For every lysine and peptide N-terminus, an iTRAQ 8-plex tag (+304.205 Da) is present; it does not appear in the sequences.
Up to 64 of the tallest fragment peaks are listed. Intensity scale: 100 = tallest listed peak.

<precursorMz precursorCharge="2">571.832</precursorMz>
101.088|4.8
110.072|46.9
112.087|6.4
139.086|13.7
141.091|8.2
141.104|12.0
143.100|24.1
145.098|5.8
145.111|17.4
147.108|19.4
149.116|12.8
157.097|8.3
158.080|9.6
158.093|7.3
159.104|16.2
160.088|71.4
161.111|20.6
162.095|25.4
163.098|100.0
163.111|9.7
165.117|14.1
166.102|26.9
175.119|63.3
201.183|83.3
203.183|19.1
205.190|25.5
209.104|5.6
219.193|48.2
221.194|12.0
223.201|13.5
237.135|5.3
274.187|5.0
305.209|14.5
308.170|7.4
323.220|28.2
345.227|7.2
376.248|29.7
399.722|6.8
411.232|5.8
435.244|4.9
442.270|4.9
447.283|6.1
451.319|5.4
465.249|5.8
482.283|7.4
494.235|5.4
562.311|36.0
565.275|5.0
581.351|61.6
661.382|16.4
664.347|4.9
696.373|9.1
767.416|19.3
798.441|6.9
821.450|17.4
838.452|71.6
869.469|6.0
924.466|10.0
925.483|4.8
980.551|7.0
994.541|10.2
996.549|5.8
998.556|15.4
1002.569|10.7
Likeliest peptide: AADVHAVR [secure, 99%]
Formula: C42[13C]7H83N16[15N]O14
Monoisotopic mass: 1141.6511 Da
Explained intensity: 29%
Cleavages seen: 7 of 7
Observed mass: 1141.649 Da
Ions assigned: imm H 110.072, imm R-NH3 112.087, y1-NH3 158.093, y1 175.119, y2 274.187, internal VHA 308.170, y3 345.227, b1 376.248, b5^2 399.722, b6^2 435.244, b2 447.283, y4-NH3 465.249, y4 482.283, b3 562.311, y5 581.351, b4 661.382, y6 696.373, y7 767.416, b5 798.441, b6 869.469

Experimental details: The sample under study is from Acanthochromis polyacanthus. Sample details: material: whole brain; time: juvenile, 5 weeks old; extract: protein, tryptic peptides, SCX fractionated; mixed channels: control and elevated CO2 (short-term, long-term, inter-generational) for sensitive and tolerant parental phenotypes. The protease here was trypsin. Instrument | Q Exactive HF.